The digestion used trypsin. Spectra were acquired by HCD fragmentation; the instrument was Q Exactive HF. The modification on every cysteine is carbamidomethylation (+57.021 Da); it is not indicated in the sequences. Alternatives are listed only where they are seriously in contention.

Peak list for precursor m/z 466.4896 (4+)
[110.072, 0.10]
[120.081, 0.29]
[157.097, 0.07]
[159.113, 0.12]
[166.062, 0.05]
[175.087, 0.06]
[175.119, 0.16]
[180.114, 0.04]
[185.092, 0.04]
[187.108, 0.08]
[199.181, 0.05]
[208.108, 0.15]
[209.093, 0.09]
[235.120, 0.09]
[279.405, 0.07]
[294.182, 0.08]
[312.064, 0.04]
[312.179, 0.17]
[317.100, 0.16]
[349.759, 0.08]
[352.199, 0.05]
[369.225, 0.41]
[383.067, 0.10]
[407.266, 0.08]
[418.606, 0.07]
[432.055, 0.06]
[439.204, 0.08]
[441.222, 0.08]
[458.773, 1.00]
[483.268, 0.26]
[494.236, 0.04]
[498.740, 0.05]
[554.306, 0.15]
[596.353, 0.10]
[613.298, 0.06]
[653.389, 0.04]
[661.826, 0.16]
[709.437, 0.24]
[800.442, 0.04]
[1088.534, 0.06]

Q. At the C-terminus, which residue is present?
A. Arginine [R].

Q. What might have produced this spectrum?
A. VSPSGIPHCQFVLEHR 99%

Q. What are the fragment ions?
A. {"y1": 175.119, "y2": 312.179, "y3": 441.222, "y4": 554.306, "y6": 800.442, "y8": 1088.534, "y9(2+)": 613.298, "y10(2+)": 661.826, "b2": 187.108, "a2": 159.113, "imm(H)": 110.072, "imm(F)": 120.081}

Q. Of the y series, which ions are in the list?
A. y1, y2, y3, y4, y6, y8, y9 and y10.

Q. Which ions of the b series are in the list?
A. b2.

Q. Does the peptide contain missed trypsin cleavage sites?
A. No missed cleavages.

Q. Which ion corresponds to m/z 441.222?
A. m/z 441.222 is labelled y3, which refers to the last 3 residues (EHR), charge 1+.